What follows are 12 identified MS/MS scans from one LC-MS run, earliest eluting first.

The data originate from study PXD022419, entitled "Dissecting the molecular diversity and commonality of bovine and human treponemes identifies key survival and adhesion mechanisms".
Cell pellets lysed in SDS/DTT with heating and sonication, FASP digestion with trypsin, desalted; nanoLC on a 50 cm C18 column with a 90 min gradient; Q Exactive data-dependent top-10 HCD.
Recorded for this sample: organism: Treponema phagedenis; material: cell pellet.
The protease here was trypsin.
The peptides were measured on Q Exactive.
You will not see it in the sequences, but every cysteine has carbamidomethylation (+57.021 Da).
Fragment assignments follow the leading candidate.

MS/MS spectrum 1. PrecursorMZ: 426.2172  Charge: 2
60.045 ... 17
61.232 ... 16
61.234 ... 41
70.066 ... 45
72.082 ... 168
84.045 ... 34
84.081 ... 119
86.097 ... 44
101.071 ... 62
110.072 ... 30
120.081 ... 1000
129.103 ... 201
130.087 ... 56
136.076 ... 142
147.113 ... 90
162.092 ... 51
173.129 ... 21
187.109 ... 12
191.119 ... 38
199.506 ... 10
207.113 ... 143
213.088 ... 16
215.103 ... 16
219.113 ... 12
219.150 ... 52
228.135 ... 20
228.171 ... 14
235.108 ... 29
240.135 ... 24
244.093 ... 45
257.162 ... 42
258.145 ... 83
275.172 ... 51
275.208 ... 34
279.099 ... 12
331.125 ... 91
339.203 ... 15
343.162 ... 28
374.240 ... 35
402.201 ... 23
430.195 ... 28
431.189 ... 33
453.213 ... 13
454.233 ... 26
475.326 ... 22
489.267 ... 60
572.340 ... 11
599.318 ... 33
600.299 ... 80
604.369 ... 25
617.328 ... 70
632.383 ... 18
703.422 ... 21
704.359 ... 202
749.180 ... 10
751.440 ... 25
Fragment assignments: {"147.113": "y1", "275.172": "y2", "374.240": "y3", "489.267": "y4", "617.328": "y5", "704.359": "y6", "235.108": "b2", "129.103": "y1-H2O", "130.087": "y1-NH3", "257.162": "y2-H2O", "258.145": "y2-NH3", "599.318": "y5-H2O", "600.299": "y5-NH3", "207.113": "a2", "187.109": "internal DV-CO", "215.103": "internal DV", "228.135": "internal VQ", "244.093": "internal QD", "331.125": "internal SQD", "343.162": "internal QDV", "430.195": "internal SQDV", "60.045": "S immonium", "72.082": "V immonium", "84.045": "Q-NH3 immonium", "84.081": "K-NH3 immonium", "101.071": "Q immonium", "120.081": "F immonium"}
Ranking:
- FSQDVQK [0.99]
Error: +1.6 ppm
Share of listed intensity explained: 77%
Precursor neutral mass: 850.420 Da

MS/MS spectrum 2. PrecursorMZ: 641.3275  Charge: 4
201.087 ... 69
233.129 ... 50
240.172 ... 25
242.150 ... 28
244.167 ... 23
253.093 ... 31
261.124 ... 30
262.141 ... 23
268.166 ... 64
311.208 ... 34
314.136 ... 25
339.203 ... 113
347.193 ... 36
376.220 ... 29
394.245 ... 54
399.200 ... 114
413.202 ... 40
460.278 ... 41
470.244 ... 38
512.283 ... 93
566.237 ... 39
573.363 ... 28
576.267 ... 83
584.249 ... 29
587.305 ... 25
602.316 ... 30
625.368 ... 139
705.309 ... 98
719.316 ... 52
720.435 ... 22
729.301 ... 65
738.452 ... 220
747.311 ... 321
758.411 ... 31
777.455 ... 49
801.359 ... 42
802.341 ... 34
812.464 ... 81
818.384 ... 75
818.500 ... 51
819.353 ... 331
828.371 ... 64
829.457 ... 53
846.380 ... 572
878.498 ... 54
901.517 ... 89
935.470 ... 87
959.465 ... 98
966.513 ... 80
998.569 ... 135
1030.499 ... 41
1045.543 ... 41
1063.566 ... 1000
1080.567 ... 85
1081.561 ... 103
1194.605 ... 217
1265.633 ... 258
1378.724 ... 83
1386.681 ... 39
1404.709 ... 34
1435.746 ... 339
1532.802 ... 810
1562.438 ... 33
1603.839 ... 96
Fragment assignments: {"376.220": "y4", "602.316": "y6", "758.411": "y7", "829.457": "y8", "966.513": "y9", "1063.566": "y10", "1194.605": "y11", "1265.633": "y12", "1378.724": "y13", "1435.746": "y14", "1532.802": "y15", "1603.839": "y16", "584.249": "b5", "747.311": "b6", "846.380": "b7", "959.465": "b8", "1030.499": "b9", "566.237": "b5-H2O", "729.301": "b6-H2O", "828.371": "b7-H2O", "719.316": "a6", "818.384": "a7", "233.129": "internal PY-CO", "242.150": "internal GIA", "261.124": "internal PY", "268.166": "internal PGI", "339.203": "internal IAPG", "470.244": "internal PGIAM"}
Ranking:
- EHGPYYVIAPGIAMPHARPETGAK [0.98]
Error: -1.6 ppm
Share of listed intensity explained: 65%
From protein: Ascorbate-specific PTS system EIIA component (ulaC, A0A0B7GT00)
Residues: 52-75
Precursor neutral mass: 2561.281 Da

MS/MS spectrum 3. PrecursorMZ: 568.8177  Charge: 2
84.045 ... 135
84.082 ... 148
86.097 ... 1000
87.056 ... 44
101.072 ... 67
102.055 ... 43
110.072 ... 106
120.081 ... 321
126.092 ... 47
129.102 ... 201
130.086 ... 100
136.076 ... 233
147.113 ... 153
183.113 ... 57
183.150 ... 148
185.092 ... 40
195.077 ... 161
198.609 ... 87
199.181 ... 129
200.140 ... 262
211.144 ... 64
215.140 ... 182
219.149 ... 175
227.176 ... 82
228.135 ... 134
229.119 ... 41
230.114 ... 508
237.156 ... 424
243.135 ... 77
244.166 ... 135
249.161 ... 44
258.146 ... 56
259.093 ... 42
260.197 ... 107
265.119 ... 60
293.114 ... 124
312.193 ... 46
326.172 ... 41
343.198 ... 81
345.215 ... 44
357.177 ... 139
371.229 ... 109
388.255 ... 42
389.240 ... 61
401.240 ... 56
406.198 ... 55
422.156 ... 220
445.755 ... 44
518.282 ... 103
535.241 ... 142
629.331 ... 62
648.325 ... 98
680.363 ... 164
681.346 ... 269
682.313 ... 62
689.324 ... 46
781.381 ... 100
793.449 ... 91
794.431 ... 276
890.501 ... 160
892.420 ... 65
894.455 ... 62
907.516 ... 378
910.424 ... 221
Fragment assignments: {"147.113": "y1", "260.197": "y2", "389.240": "y3", "518.282": "y4", "681.346": "y5", "794.431": "y6", "907.516": "y7", "230.114": "b2", "343.198": "b3", "129.102": "y1-H2O", "130.086": "y1-NH3", "371.229": "y3-H2O", "326.172": "b3-NH3", "199.181": "internal LL-CO", "215.140": "internal EI-CO", "227.176": "internal LL", "243.135": "internal EI", "259.093": "internal EE", "265.119": "internal YE-CO", "293.114": "internal YE", "406.198": "internal LYE", "422.156": "internal YEE", "535.241": "internal LYEE", "84.045": "E-H2O immonium", "84.082": "K-NH3 immonium", "86.097": "L/I immonium", "101.072": "Q immonium", "102.055": "E immonium", "136.076": "Y immonium"}
Ranking:
- TQLLYEEIK [0.90]
Error: +7.3 ppm
Share of listed intensity explained: 57%
From protein: tRNA pseudouridine synthase B (truB, A0A0B7GYY1)
Residues: 244-252
Precursor neutral mass: 1135.621 Da
Further peaks fit a co-eluting peptide: FVPLTYATPK (2+), giving y2 244.166, y3 345.215, y6 680.363, y7 793.449, y8 890.501

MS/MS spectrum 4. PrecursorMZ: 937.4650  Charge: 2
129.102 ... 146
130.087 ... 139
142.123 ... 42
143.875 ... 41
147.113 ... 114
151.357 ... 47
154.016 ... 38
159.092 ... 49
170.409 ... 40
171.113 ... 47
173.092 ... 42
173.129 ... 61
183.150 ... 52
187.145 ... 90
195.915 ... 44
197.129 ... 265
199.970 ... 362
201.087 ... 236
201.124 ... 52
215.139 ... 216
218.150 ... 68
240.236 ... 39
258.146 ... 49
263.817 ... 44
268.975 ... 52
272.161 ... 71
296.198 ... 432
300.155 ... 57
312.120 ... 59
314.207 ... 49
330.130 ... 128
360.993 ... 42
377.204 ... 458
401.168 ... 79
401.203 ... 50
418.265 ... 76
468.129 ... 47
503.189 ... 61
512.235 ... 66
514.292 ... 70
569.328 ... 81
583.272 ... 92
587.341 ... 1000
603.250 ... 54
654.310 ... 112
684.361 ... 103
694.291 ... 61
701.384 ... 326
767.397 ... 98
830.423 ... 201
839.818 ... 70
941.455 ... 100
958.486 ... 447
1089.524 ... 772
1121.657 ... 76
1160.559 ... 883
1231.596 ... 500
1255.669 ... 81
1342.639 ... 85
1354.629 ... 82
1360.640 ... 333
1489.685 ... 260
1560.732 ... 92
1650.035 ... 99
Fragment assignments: {"147.113": "y1", "377.204": "y3", "587.341": "y5", "701.384": "y6", "830.423": "y7", "958.486": "y8", "1089.524": "y9", "1160.559": "y10", "1231.596": "y11", "1360.640": "y12", "1489.685": "y13", "1560.732": "y14", "215.139": "b2", "314.207": "b3", "514.292": "b5", "129.102": "y1-H2O", "130.087": "y1-NH3", "258.146": "y2-H2O", "569.328": "y5-H2O", "684.361": "y6-NH3", "941.455": "y8-NH3", "1342.639": "y12-H2O", "197.129": "b2-H2O", "296.198": "b3-H2O", "767.397": "b8-H2O", "187.145": "a2", "171.113": "internal VA", "173.092": "internal AE-CO", "173.129": "internal TV-CO", "201.087": "internal AE", "201.124": "internal TV", "272.161": "internal TVA", "300.155": "internal VAE", "312.120": "internal AEE-H2O", "330.130": "internal AEE", "401.168": "internal AEEA", "401.203": "internal TVAE", "503.189": "internal MQEN"}
Ranking:
- ITVAEEAAMQENPITEK [0.99]
Error: +0.8 ppm
Share of listed intensity explained: 81%
Precursor neutral mass: 1872.915 Da

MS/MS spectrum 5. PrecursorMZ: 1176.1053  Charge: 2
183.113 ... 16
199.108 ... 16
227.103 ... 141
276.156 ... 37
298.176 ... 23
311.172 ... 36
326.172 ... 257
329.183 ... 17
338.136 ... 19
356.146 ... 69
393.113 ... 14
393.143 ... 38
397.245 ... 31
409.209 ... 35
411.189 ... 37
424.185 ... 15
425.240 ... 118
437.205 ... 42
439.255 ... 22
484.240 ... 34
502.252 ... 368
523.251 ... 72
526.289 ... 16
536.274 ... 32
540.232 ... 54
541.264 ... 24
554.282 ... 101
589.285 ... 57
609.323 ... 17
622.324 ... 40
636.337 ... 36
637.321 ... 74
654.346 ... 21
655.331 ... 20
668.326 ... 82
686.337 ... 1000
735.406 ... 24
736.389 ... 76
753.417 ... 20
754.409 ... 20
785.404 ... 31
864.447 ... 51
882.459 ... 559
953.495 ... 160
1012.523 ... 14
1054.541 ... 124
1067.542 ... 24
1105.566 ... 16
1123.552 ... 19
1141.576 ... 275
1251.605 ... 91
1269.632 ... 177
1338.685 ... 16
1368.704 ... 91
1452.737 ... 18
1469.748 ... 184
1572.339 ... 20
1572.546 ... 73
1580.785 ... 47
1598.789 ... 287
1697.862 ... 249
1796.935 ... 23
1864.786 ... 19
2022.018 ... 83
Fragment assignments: {"276.156": "y2", "502.252": "y4", "589.285": "y5", "686.337": "y6", "785.404": "y7", "953.495": "y9", "1054.541": "y10", "1141.576": "y11", "1269.632": "y12", "1368.704": "y13", "1598.789": "y15", "1697.862": "y16", "1796.935": "y17", "329.183": "b3", "654.346": "b6", "753.417": "b7", "882.459": "b8", "1469.748": "b14", "484.240": "y4-H2O", "668.326": "y6-H2O", "1580.785": "y15-H2O", "1067.542": "y20-NH3++", "183.113": "b2-H2O", "311.172": "b3-H2O", "409.209": "b4-NH3", "636.337": "b6-H2O", "637.321": "b6-NH3", "735.406": "b7-H2O", "736.389": "b7-NH3", "864.447": "b8-H2O", "1452.737": "b14-NH3", "199.108": "internal PE-CO", "227.103": "internal PE", "326.172": "internal PEV", "338.136": "internal PEE-H2O", "356.146": "internal PEE", "411.189": "internal PSPE", "425.240": "internal PEVV", "540.232": "internal PSPEE", "554.282": "internal PEVVE", "655.331": "internal PEVVET"}
Ranking:
- ISQPEVVETVQSTAPVPSPEEK [0.99]
Error: +2.4 ppm
Share of listed intensity explained: 87%
From protein: Translation initiation factor IF-2 (infB, A0AAE6IRQ9)
Residues: 78-99
Precursor neutral mass: 2350.196 Da

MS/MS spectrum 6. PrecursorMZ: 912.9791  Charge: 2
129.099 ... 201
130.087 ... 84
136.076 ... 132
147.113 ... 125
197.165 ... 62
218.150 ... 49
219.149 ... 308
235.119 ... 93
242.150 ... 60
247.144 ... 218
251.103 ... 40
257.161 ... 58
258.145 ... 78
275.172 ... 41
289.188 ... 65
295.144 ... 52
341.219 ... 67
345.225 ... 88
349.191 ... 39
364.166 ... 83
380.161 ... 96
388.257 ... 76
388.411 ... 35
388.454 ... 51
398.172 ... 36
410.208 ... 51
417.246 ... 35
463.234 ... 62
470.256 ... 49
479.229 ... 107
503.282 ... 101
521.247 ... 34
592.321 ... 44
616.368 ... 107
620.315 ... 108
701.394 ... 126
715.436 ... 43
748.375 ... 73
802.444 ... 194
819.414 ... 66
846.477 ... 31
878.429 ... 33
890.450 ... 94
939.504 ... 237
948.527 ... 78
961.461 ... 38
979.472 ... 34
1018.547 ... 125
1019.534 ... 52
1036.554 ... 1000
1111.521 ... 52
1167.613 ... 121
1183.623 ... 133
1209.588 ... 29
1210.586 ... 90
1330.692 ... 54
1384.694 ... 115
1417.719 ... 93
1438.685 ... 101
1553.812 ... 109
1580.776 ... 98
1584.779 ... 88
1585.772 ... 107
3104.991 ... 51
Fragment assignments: {"147.113": "y1", "275.172": "y2", "388.257": "y3", "503.282": "y4", "616.368": "y5", "715.436": "y6", "846.477": "y7", "1167.613": "y10", "878.429": "b8", "979.472": "b9", "1209.588": "b11", "130.087": "y1-NH3", "257.161": "y2-H2O", "258.145": "y2-NH3", "961.461": "b9-H2O", "136.076": "Y immonium"}
Ranking:
- KIAESEGYTMVLDLQK [0.99]
Error: +5.3 ppm
Share of listed intensity explained: 18%
From protein: Outer membrane protein (FUT82_11225, A0A0B7GUJ8)
Residues: 132-147
Precursor neutral mass: 1823.944 Da
Further peaks fit a co-eluting peptide: FVYSFFPHTGQVQAAK (2+), giving y2 218.150, b2 247.144, y3 289.188, b3 410.208, y4 417.246, y7 701.394, y8 802.444, y9 939.504, y10 1036.554, y11 1183.623, y12 1330.692, y13 1417.719

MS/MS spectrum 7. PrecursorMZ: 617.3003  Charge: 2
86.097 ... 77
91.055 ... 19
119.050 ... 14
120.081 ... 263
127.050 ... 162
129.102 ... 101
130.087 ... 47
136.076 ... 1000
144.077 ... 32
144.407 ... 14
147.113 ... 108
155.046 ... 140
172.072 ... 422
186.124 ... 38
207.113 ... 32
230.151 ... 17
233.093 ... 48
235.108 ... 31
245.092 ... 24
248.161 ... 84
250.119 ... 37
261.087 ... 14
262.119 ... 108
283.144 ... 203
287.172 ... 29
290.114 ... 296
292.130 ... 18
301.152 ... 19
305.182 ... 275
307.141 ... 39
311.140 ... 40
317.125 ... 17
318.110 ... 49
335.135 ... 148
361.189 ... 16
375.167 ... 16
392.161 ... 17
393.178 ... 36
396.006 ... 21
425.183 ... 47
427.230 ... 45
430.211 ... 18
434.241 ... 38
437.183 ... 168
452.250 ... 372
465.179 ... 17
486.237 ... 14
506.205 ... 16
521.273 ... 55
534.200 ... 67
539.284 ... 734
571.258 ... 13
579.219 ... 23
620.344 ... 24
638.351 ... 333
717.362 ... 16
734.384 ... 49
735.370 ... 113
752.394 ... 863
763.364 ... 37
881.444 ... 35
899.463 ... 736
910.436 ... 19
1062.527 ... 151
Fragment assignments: {"147.113": "y1", "248.161": "y2", "305.182": "y3", "452.250": "y4", "539.284": "y5", "638.351": "y6", "752.394": "y7", "899.463": "y8", "1062.527": "y9", "172.072": "b2", "335.135": "b3", "129.102": "y1-H2O", "130.087": "y1-NH3", "230.151": "y2-H2O", "287.172": "y3-H2O", "434.241": "y4-H2O", "521.273": "y5-H2O", "620.344": "y6-H2O", "734.384": "y7-H2O", "735.370": "y7-NH3", "881.444": "y8-H2O", "155.046": "b2-NH3", "317.125": "b3-H2O", "318.110": "b3-NH3", "465.179": "b4-NH3", "579.219": "b5-NH3", "144.077": "a2", "307.141": "a3", "207.113": "internal SF-CO", "235.108": "internal SF", "262.119": "internal FN", "283.144": "internal YF-CO", "292.130": "internal SFG", "301.152": "internal NVS", "311.140": "internal YF", "361.189": "internal FNV", "393.178": "internal SFGT", "425.183": "internal NYF", "120.081": "F immonium", "136.076": "Y immonium"}
Ranking:
- GNYFNVSFGTK [0.99]
Error: +2.8 ppm
Share of listed intensity explained: 85%
Precursor neutral mass: 1232.586 Da

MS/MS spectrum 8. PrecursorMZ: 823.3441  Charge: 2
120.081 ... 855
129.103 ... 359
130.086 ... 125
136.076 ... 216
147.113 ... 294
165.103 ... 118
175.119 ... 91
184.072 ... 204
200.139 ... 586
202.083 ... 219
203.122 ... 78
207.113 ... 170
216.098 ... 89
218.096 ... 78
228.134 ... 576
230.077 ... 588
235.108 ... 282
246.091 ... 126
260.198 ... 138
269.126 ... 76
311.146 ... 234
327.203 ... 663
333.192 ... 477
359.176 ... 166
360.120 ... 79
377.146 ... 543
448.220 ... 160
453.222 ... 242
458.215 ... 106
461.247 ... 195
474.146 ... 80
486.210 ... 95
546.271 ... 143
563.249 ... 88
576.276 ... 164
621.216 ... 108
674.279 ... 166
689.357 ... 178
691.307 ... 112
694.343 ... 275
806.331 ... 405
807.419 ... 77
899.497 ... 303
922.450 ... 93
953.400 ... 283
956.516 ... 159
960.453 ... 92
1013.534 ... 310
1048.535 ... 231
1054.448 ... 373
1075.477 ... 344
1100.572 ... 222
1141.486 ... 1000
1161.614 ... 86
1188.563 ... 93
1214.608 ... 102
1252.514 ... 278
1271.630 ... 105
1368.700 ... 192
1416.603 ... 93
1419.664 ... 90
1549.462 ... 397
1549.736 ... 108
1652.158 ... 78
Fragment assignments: {"147.113": "y1", "333.192": "y2", "448.220": "y3", "563.249": "y4", "691.307": "y5", "806.331": "y6", "953.400": "y7", "1054.448": "y8", "1141.486": "y9", "1416.603": "y11", "230.077": "b2", "377.146": "b3", "129.103": "y1-H2O", "130.086": "y1-NH3", "674.279": "y5-NH3", "1252.514": "y10-NH3", "360.120": "b3-NH3", "202.083": "a2", "216.098": "internal QS", "474.146": "internal DQDD", "120.081": "F immonium"}
Ranking:
- NDFQSTFDQDDWK [0.99]
Error: +2.7 ppm
Share of listed intensity explained: 44%
Precursor neutral mass: 1644.674 Da
Further peaks fit a co-eluting peptide: NMIQTDTAINPGNSGGPLLDTQGR (3+), giving y1 175.119, b2 246.091, b3 359.176, y4 461.247, y5 576.276, y6 689.357, y8 899.497, y9 956.516, y10 1013.534, y11 1100.572, y12 1214.608, y13 1271.630

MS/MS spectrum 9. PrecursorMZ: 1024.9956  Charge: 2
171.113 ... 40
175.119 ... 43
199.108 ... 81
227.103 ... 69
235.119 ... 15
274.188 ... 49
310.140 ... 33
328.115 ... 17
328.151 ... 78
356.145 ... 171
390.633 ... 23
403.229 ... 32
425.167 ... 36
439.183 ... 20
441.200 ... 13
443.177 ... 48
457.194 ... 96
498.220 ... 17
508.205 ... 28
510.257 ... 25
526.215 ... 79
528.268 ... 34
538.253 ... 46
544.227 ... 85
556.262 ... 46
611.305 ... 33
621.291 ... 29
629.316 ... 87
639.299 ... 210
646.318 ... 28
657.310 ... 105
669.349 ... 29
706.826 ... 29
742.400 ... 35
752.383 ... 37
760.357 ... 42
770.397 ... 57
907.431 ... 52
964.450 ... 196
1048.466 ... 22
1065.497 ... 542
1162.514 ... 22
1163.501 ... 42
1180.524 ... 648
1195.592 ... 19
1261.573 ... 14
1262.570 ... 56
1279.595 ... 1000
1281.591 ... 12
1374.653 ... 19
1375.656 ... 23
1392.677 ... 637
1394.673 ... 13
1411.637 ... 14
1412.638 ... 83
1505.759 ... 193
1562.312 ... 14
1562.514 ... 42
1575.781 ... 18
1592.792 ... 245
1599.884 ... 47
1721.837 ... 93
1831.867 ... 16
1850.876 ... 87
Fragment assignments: {"175.119": "y1", "274.188": "y2", "403.229": "y3", "646.318": "y5", "760.357": "y6", "907.431": "y7", "964.450": "y8", "1065.497": "y9", "1180.524": "y10", "1279.595": "y11", "1392.677": "y12", "1505.759": "y13", "1592.792": "y14", "1721.837": "y15", "1850.876": "y16", "199.108": "b2", "328.151": "b3", "457.194": "b4", "544.227": "b5", "657.310": "b6", "770.397": "b7", "1048.466": "y9-NH3", "1162.514": "y10-H2O", "1163.501": "y10-NH3", "1261.573": "y11-H2O", "1262.570": "y11-NH3", "1375.656": "y12-NH3", "310.140": "b3-H2O", "439.183": "b4-H2O", "526.215": "b5-H2O", "639.299": "b6-H2O", "752.383": "b7-H2O", "171.113": "a2", "629.316": "a6", "742.400": "a7", "227.103": "internal PE", "356.145": "internal PEE", "443.177": "internal PEES", "556.262": "internal PEESL", "669.349": "internal PEESLI"}
Ranking:
- TPEESLIVDTGFNNEEVR [0.99]
Error: +3.3 ppm
Share of listed intensity explained: 90%
From protein: MBL fold metallo-hydrolase (FUT82_04235, A0A0B7GTR1)
Residues: 30-47
Precursor neutral mass: 2047.977 Da

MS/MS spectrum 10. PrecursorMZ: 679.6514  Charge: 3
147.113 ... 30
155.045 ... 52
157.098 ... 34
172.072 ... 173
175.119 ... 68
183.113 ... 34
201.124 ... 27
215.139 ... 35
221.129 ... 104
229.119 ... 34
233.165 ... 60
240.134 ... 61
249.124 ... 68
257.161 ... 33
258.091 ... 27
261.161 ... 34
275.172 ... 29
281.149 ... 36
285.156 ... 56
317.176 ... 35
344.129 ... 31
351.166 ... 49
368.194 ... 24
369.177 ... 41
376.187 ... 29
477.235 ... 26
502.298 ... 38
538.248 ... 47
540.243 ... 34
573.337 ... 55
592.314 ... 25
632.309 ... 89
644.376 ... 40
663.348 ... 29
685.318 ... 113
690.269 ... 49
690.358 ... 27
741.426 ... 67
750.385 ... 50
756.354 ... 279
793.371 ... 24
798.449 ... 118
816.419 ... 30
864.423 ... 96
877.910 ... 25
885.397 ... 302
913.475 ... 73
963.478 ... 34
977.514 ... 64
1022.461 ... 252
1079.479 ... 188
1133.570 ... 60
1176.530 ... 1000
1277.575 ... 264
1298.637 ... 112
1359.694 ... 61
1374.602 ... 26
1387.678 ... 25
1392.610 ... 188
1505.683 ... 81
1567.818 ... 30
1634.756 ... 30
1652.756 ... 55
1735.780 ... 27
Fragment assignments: {"147.113": "y1", "275.172": "y3", "592.314": "y6", "663.348": "y7", "750.385": "y8", "864.423": "y9", "977.514": "y10", "690.269": "b6", "1374.602": "b12", "201.124": "y2-NH3", "257.161": "y3-H2O"}
Ranking:
- CAGSQWPCIINSASMVGAK [0.90]
Error: +2.2 ppm
Share of listed intensity explained: 9%
From protein: PilZ domain-containing protein (FUT82_13145, A0A0B7GVR4)
Residues: 42-60
Precursor neutral mass: 2035.932 Da
Further peaks fit a co-eluting peptide: GNITFLDTPGHEAFTMMR (3+), giving b2 172.072, y1 175.119, b3 285.156, y4 538.248, y5 685.318, y6 756.354, y7 885.397, y8 1022.461, y9 1079.479, y10 1176.530, y11 1277.575, y12 1392.610, y13 1505.683, y14 1652.756

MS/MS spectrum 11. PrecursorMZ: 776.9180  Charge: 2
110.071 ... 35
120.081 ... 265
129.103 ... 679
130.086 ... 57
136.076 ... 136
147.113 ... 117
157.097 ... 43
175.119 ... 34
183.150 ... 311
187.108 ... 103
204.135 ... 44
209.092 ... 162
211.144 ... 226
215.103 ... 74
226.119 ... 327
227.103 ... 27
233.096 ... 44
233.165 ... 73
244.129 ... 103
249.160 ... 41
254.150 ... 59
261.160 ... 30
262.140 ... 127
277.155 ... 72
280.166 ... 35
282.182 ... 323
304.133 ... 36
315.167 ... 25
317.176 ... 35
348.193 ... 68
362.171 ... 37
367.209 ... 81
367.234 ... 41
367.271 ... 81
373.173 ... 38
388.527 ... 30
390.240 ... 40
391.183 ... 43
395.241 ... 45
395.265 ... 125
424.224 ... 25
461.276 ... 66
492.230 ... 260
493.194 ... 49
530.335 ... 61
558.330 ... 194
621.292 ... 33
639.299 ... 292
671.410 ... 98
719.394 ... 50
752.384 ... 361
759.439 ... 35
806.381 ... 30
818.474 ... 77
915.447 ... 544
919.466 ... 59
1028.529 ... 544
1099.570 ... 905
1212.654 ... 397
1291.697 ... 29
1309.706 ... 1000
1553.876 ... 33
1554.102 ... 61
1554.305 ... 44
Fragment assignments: {"147.113": "y1", "262.140": "y2", "391.183": "y3", "492.230": "y4", "639.299": "y5", "752.384": "y6", "915.447": "y7", "1028.529": "y8", "1099.570": "y9", "1212.654": "y10", "1309.706": "y11", "244.129": "b2", "1291.697": "b11", "129.103": "y1-H2O", "130.086": "y1-NH3", "373.173": "y3-H2O", "621.292": "y5-H2O", "226.119": "b2-H2O", "227.103": "b2-NH3", "183.150": "internal PL-CO", "211.144": "internal PL", "233.165": "internal LF-CO", "249.160": "internal LY-CO", "261.160": "internal LF", "277.155": "internal LY", "282.182": "internal PLA", "348.193": "internal ALY", "390.240": "internal LYL", "395.265": "internal PLAL", "424.224": "internal YLF", "461.276": "internal LALY", "493.194": "internal FTED", "558.330": "internal PLALY", "671.410": "internal PLALYL", "120.081": "F immonium", "136.076": "Y immonium"}
Ranking:
- DKPLALYLFTEDK [0.99]
Error: +1.9 ppm
Share of listed intensity explained: 84%
From protein: Aldehyde dehydrogenase (ywdH, A0A0B7GU60)
Residues: 360-372
Precursor neutral mass: 1551.821 Da

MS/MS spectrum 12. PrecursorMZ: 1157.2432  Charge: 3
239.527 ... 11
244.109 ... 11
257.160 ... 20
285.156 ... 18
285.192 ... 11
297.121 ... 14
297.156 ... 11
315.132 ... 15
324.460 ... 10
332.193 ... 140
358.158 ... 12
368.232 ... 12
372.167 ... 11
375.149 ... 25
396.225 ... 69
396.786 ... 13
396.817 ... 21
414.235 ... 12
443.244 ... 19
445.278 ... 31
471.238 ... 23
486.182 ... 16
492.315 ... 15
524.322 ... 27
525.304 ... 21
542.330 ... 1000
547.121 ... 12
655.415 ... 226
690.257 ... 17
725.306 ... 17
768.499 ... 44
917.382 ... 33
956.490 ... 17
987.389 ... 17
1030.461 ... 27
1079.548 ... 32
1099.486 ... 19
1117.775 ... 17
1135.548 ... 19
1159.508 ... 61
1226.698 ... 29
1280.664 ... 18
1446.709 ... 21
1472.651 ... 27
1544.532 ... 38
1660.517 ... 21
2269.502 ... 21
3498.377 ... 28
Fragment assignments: {"332.193": "y3", "445.278": "y4", "542.330": "y5", "655.415": "y6", "768.499": "y7", "1226.698": "y11", "285.156": "b3", "471.238": "b4", "917.382": "b8", "1030.461": "b9", "1159.508": "b10", "1472.651": "b13", "525.304": "y5-NH3", "257.160": "a3", "443.244": "a4", "244.109": "internal GW", "297.121": "internal EGQ-H2O", "315.132": "internal EGQ", "372.167": "internal QGW", "375.149": "internal GWM", "396.225": "internal PIGQ"}
Ranking:
- VQGWMAEDIEGQQIINTSDQTEDLIIPIGQK [0.90]
Error: -0.1 ppm
Share of listed intensity explained: 79%
From protein: Flagellar hook protein FlgE (flgE, Q56326)
Residues: 135-165
Precursor neutral mass: 3468.708 Da